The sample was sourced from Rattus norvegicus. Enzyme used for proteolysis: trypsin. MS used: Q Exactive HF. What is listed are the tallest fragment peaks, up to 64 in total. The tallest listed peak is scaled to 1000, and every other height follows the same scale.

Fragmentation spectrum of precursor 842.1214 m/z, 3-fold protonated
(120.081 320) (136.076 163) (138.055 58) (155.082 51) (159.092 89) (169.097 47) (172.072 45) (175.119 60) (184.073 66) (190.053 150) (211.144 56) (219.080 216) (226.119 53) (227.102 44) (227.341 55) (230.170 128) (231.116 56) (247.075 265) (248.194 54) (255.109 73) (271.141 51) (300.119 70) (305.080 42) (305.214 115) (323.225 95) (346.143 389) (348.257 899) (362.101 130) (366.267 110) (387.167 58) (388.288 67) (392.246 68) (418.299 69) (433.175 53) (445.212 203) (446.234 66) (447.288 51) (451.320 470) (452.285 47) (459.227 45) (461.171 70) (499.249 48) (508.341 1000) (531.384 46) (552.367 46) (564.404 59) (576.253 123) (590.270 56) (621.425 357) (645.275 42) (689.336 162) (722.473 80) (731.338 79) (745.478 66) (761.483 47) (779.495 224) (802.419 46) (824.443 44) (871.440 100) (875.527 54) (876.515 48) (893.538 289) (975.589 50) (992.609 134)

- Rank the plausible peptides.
  DMVVMLLSMLEGNVVNGTIGK[TMTpro] (99%)

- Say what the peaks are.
  - y1, 451.32
- y2, 508.34
- y3, 621.43
- y4, 722.47
- y5, 779.50
- y6, 893.54
- y7, 992.61
- b2, 247.08
- b3, 346.14
- b4, 445.21
- b5, 576.25
- b6, 689.34
- b7, 802.42
- y5-H2O, 761.48
- y6-H2O, 875.53
- y6-NH3, 876.52
- b8-H2O, 871.44
- a2, 219.08
- int(GN), 172.07
- int(MV), 231.12
- int(GNV), 271.14
- intact tag, 305.21

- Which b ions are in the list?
  b2, b3, b4, b5, b6 and b7.

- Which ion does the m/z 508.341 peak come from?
  m/z 508.341 is labelled y2, which refers to the last 2 residues (GK), charge 1+.